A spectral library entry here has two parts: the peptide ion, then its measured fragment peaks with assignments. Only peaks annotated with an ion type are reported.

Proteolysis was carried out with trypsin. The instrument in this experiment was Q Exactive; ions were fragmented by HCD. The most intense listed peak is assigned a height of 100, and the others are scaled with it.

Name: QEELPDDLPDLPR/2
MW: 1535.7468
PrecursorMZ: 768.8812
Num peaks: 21
175.119 21 y1+
213.087 10 PD internal
230.113 8 a2+
240.098 10 b2-H2O+
241.082 14 b2-NH3+
258.108 18 b2+
272.172 9 y2+
328.113 10 PDD internal
369.140 16 b3-H2O+
370.124 19 b3-NH3+
385.256 19 y3+
387.151 31 b3+
482.224 18 b4-H2O+
519.269 14 y9++
597.336 28 y5+
710.420 22 y6+
759.875 28 parent-H2O++
825.446 11 y7+
1037.526 100 y9+
1150.614 10 y10+
1279.659 12 y11+
Match confidence: near certain, 99%

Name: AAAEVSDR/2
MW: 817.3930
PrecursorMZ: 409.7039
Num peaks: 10
72.082 93 imm V
102.055 16 imm E
115.087 98 a2+
143.081 100 b2+
175.119 49 y1+
214.118 26 b3+
377.177 41 y3+
476.246 68 y4+
605.289 37 y5+
676.325 45 y6+
Match confidence: near certain, 99%